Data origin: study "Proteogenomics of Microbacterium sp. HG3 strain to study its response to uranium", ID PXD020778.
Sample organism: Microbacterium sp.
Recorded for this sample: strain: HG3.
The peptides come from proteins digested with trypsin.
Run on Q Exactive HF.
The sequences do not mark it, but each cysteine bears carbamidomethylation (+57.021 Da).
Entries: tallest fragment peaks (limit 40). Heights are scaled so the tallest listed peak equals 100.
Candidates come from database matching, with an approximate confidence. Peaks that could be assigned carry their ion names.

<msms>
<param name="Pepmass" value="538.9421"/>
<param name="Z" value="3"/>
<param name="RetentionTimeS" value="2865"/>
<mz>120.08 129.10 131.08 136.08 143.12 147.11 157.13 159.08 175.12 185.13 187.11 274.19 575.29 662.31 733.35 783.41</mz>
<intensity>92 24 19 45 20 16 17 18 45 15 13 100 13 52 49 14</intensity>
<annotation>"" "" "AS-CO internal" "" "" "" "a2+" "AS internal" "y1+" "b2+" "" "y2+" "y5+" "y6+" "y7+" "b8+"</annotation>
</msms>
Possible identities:
1. LAAQNLGDVASADDVR (0.90)
Theoretical neutral mass: 1613.8009 Da
Explained intensity: 62%
Source protein: Alanine--tRNA ligase (alaS, A0AAD3X4U3)
Location: 781-796
Stretches of unproven order: L1-A2, A3-D8, A12-D14